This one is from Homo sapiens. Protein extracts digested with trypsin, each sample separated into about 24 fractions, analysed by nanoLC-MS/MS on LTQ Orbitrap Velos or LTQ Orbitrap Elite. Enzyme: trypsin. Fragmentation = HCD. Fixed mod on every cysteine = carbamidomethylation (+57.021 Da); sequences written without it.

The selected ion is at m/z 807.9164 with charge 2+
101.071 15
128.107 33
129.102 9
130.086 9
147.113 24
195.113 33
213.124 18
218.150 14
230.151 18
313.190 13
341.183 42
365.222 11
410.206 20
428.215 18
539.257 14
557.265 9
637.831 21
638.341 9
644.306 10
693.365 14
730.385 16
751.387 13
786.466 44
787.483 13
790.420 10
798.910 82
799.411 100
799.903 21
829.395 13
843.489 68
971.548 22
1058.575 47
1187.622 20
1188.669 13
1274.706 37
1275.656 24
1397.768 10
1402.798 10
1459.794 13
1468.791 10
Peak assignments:
y1 147.113
y2 218.150
y3 365.222
y7 786.466
y8 843.489
y9 971.548
y10 1058.575
y11 1187.622
y12²⁺ 637.831
b2 213.124
b3 341.183
b4 428.215
b5 557.265
y1-H2O 129.102
y1-NH3 130.086
b2-H2O 195.113
b4-H2O 410.206
a1 128.107
a3 313.190
prec-H2O²⁺ 798.910
prec-NH3²⁺ 799.411
immonium Q 101.071
Putative peptide: [Acetyl]-LGQSESQGPPRAFAK, high
Molecular formula: C70H111N21O23
Precursor error: +1.3 ppm
Backbone bonds with an ion: 10 of 14
From protein: 26S proteasome non-ATPase regulatory subunit 9 (PSMD9, O00233)
Location: 124-138
Protein's organism: Homo sapiens
Measured neutral mass: 1613.818 Da